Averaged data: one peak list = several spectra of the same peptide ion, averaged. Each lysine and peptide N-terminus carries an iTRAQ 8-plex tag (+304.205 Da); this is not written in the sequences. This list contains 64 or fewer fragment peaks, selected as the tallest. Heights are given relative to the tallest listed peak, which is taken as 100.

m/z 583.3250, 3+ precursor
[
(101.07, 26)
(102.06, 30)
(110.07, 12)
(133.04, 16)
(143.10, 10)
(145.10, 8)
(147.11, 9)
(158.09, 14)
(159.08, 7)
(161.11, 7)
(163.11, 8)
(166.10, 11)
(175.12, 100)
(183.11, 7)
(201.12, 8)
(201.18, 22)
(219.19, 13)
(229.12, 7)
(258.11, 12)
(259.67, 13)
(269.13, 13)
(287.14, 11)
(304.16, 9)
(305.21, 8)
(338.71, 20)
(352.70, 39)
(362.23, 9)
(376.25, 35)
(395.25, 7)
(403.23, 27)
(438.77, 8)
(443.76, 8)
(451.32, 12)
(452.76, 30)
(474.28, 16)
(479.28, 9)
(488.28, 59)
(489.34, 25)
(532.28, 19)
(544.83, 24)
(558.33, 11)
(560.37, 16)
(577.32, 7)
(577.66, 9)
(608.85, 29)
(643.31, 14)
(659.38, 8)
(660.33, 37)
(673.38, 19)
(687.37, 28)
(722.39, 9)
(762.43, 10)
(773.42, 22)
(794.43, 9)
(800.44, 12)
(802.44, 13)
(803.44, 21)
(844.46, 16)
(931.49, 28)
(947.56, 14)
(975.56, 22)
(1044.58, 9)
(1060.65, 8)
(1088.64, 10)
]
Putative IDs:
* GRGEISAIQEVER | secure, 99%
Modified residues: only the fixed ones; Molecular formula: C66[13C]7H126N23[15N]O25; Theoretical neutral mass: 1746.9531 Da; Share of listed intensity explained: 68%; Bond coverage: 11 of 12; Protein match: Orotate phosphoribosyltransferase (pyrE, P0A7E3); Residues whose order the peaks leave open: G3-E4
Fragment matches:
101.07 immonium Q
102.06 immonium E
158.09 y1-17
159.08 internal-SA
175.12 y1
183.11 internal-IS-18
201.12 internal-IS
229.12 internal-EV
258.11 internal-QE
259.67 b2^2+
287.14 y2-17
304.16 y2
305.21 cleaved tag
352.70 b4^2+
362.23 b1
403.23 y3
443.76 b6-18^2+
452.76 b6^2+
479.28 b7-18^2+
488.28 b7^2+
532.28 y4
544.83 b8^2+
558.33 b3-17
577.32 prec-18^3+
577.66 prec-17^3+
608.85 b9^2+
643.31 y5-17
660.33 y5
673.38 b10^2+
687.37 b4-17
773.42 y6
844.46 y7
931.49 y8
947.56 a7
975.56 b7
1044.58 y9
1060.65 a8
1088.64 b8

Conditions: The biological source of the sample is Escherichia coli. Fragmentation method: HCD.